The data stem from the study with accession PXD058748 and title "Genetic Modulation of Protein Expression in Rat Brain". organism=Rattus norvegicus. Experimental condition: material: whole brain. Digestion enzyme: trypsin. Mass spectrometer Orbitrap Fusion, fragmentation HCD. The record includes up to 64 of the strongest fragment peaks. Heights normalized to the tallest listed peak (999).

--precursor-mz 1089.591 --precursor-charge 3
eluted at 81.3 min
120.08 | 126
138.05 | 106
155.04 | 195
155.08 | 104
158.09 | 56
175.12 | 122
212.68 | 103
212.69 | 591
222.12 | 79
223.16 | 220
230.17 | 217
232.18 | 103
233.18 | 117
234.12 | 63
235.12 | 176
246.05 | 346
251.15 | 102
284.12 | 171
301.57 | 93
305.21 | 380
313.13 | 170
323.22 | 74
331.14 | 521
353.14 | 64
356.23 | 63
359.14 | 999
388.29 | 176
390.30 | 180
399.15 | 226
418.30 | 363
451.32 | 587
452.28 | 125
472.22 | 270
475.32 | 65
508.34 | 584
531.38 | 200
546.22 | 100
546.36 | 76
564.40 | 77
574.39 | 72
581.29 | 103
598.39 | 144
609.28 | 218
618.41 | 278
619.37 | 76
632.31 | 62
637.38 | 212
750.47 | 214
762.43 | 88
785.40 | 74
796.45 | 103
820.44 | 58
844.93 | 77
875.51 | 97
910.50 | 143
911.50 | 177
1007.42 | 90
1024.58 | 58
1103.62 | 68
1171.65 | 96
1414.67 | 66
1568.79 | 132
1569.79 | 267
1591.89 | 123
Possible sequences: {"[TMTpro]-IQESLIDLEGSADPTATLTAAEERK[TMTpro]": "90%"}
Formula: C128[13C]14H238N32[15N]4O50
Monoisotopic mass: 3265.7539 Da
Bonds covered: 7 of 24
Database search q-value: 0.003
Ions assigned: 451.32 y1, 1591.89 y12, 796.45 y12(2+), 418.30 b1, 546.36 b2, 762.43 b4, 875.51 b5, 1103.62 b7, 390.30 a1, 305.21 cleaved tag